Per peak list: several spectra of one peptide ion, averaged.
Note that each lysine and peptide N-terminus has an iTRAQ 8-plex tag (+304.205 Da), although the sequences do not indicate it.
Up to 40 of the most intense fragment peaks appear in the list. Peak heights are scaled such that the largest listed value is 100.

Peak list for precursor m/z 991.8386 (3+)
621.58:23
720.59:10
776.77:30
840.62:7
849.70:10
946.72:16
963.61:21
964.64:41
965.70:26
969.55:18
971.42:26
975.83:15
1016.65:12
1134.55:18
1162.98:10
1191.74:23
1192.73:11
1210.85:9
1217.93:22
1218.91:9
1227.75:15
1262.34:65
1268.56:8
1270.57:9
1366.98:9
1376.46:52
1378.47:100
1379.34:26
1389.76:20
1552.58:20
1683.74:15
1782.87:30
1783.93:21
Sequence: YDDLSEQSFYMVGGIDEVVAK
Confidence in the match: fairly high, 90%
Modified residues: only the fixed ones
Formula: C119[13C]14H205N29[15N]2O43S
Monoisotopic mass: 2972.4939 Da
Peak labels: 621.58 is y3, 720.59 is y4, 776.77 is b10^2, 849.70 is y5, 946.72 is y6-18, 964.64 is y6, 965.70 is y6 M+1, 1134.55 is y8, 1191.74 is y9, 1192.73 is y9 M+1, 1217.93 is b19-18^2, 1262.34 is b20^2, 1389.76 is b9, 1552.58 is b10, 1683.74 is b11, 1782.87 is b12, 1783.93 is b12 M+1

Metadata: The origin of the sample is Arabidopsis thaliana. Frag. method: CID. The fragment scans are low resolution (about ±0.5 m/z).